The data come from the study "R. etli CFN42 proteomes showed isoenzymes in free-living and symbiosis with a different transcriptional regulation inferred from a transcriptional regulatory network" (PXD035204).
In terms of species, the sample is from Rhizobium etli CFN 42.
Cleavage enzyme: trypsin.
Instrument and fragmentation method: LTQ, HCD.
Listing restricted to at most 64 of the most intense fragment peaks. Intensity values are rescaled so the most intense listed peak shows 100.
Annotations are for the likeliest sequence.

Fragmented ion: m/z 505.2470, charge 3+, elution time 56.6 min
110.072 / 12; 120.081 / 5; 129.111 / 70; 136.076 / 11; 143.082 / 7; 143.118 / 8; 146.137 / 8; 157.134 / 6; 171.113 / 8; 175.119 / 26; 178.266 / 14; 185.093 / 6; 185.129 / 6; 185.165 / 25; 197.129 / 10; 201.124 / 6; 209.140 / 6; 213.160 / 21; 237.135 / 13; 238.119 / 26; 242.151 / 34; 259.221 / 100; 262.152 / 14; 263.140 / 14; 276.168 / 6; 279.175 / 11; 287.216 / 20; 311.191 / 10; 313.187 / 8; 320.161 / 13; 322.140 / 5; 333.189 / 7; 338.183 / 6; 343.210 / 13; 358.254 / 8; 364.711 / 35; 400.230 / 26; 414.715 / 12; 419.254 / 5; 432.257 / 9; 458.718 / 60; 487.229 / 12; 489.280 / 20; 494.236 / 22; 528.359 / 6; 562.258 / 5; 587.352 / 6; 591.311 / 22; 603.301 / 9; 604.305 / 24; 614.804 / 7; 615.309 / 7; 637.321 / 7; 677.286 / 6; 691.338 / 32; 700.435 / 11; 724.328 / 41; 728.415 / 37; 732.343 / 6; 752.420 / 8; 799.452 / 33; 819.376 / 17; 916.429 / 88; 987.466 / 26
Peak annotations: 724.328 [b7], 691.338 [y7], 175.119 [y1], 604.305 [y6], 489.280 [y5], 237.135 [b2], 110.072 [immonium H], 432.257 [y4], 209.140 [a2]
Shortlist: {"HVSIDGDVSDGGTVR": 0.99}
Error: +1.5 ppm; Backbone bonds with an ion: 7 of 14; Species: Rhizobium etli; Stretches of unproven order: H1-V2, S3-D7, G12-V14